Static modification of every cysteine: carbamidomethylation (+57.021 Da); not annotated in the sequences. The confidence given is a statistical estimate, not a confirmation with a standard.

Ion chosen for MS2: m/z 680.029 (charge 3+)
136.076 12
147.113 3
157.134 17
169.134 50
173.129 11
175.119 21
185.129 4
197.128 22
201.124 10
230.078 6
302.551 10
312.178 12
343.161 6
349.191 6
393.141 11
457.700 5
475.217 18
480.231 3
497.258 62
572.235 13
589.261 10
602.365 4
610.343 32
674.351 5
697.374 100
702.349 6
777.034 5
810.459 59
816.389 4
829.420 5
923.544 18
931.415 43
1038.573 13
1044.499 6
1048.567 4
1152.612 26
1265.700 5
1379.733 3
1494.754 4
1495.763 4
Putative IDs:
1. IAPVYDNLNDLLSLGQHR 99%
Mods: none | Formula: C90H144N26O28 | Explained intensity: 85% | Cleavages seen: 14 of 17 | Taxon: Cajanus cajan | Measured neutral mass: 2037.065 Da
Fragment annotation: 697.37 is y6; 497.26 is y4; 810.46 is y7; 169.13 is internal-PV-CO; 610.34 is y5; 1152.61 is y10; 197.13 is internal-PV; 175.12 is y1; 923.54 is y8; 475.22 is internal-PVYD; 157.13 is a2; 1038.57 is y9; 312.18 is y2; 136.08 is imm(Y); 393.14 is internal-YDN; 173.13 is internal-LS-CO; 201.12 is internal-LS; 589.26 is internal-PVYDN; 230.08 is internal-DN; 702.35 is internal-PVYDNL; 343.16 is internal-DNL; 349.19 is y6++; 1265.70 is y11; 674.35 is prec-NH3+++; 829.42 is y14++; 1495.76 is y13 iso1; 1494.75 is y13; 185.13 is b2; 480.23 is y4-NH3; 1379.73 is y12

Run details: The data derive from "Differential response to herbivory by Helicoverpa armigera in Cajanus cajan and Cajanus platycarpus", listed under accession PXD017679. Material from Cajanus cajan was analysed. Sample details: material: leaf. Protease: trypsin. Data acquired on Q Exactive HF.